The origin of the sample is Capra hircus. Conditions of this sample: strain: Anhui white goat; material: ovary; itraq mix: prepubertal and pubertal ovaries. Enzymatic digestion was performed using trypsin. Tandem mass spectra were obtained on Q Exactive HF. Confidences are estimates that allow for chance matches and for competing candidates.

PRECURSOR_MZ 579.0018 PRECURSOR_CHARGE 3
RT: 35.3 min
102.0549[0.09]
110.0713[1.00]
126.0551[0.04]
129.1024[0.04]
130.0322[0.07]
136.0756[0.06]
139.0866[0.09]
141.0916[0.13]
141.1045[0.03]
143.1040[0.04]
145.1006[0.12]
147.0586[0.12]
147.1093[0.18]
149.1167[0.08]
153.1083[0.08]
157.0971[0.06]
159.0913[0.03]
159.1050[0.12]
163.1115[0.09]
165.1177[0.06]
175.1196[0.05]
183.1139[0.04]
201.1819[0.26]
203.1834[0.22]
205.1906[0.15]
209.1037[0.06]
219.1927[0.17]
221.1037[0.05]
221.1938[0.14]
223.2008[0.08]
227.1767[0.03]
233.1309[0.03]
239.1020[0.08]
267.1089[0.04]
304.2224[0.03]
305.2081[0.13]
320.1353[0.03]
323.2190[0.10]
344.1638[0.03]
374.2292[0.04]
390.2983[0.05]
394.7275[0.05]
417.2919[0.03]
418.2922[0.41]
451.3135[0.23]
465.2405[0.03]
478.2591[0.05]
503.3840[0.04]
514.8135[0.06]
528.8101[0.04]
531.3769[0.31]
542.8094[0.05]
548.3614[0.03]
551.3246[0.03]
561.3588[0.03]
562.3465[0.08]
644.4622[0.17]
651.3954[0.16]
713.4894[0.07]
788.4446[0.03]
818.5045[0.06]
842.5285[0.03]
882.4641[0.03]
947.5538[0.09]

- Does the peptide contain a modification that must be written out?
  Yes. Reportable: an iTRAQ 8-plex tag on the N-terminus, propionamide on C4 and an iTRAQ 8-plex tag on K9.

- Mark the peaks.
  {"451.3135": "y1 +K(+304.21)", "651.3954": "y3 +AE", "788.4446": "y4 +H", "394.7275": "y4++", "418.2922": "b1 +(+304.21)-L", "531.3769": "b2 +L", "644.4622": "b3 +L", "818.5045": "b4 +C(+71.04)", "947.5538": "b5 +E", "542.8094": "b6++ +H", "562.3465": "y2-H2O", "390.2983": "a1", "503.3840": "a2", "209.1037": "internal-HA", "267.1089": "internal-EH", "102.0549": "imm E", "110.0713": "imm H", "305.2081": "intact tag"}

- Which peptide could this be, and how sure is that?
  (+304.21)-LLLC(+71.04)EHAEK(+304.21)
Reliability: probable

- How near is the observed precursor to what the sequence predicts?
  Compared with the calculated m/z (579.0059), the error amounts to -7.1 ppm.

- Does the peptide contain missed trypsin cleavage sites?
  Missed cleavages: none.

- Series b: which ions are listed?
  b1, b2, b3, b4, b5 and b6.

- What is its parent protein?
  Nuclear pore complex protein Nup133 (NUP133, A0A452G6M0), residues 638 to 646 (other genes whose proteins hold it: 4).